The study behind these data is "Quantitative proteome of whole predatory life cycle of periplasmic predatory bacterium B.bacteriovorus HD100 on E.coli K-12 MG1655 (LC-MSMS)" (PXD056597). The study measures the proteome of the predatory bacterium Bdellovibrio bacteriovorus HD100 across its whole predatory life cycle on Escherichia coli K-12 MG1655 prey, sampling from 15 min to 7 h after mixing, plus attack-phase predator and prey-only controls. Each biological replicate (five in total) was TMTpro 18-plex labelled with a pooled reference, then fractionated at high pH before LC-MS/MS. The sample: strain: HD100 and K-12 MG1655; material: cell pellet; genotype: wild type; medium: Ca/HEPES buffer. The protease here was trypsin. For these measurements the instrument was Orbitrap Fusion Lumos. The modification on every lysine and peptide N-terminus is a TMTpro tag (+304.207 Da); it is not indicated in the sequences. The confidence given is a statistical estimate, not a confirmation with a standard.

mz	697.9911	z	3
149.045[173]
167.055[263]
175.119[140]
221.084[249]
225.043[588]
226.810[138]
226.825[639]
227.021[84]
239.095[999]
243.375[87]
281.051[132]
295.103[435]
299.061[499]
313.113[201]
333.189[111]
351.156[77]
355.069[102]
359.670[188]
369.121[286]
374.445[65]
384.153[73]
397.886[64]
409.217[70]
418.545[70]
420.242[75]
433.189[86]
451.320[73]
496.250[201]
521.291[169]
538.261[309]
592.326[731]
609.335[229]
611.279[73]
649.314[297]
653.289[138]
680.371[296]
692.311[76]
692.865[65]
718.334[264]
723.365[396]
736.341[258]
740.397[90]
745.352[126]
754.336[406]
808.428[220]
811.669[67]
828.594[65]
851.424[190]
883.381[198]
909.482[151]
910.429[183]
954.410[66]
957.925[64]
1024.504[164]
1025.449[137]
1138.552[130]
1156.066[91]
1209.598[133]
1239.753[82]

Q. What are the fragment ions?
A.
mz,ion
175.119,y1
333.189,y3
420.242,b1
496.250,y4
609.335,y5
649.314,b3
680.371,y6
692.311,precursor-NH3+++
718.334,b4-H2O
736.341,b4
808.428,y7
883.381,b5
909.482,y8
954.410,b6
1024.504,y9
1138.552,y10
1209.598,y11

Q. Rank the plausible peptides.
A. DNDSM[Oxidation]ANDTQALYSAR (firm)